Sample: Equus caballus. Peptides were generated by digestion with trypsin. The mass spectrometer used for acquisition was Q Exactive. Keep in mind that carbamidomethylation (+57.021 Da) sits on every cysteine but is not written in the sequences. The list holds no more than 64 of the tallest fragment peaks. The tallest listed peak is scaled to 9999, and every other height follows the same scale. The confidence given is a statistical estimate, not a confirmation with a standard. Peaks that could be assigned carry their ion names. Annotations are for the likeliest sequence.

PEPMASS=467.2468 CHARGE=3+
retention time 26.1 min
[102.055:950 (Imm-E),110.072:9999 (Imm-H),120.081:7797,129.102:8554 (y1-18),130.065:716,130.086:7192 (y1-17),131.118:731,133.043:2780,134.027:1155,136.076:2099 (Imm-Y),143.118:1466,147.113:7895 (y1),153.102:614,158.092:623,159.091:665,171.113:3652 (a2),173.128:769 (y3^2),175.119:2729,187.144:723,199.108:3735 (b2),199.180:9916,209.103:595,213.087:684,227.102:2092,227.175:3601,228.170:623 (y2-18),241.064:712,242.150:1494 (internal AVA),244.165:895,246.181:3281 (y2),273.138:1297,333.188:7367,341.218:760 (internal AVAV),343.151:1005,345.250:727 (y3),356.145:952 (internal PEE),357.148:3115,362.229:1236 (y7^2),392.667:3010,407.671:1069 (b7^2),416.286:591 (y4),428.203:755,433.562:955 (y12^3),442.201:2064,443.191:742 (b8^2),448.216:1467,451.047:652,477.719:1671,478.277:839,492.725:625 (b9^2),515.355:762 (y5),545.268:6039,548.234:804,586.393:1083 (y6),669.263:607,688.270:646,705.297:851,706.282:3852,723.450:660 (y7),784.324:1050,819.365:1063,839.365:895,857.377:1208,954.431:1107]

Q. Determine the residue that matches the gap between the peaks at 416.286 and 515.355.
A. They sit 99.069 apart, and that matches valine (V) (residue mass 99.068).

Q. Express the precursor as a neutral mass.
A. 1398.719 Da, found by subtracting 1.00728 from the m/z and multiplying the difference by 3.

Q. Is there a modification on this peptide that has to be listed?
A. Negative.

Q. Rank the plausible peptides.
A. TPEEGYHAVAVVK (secure, 99%)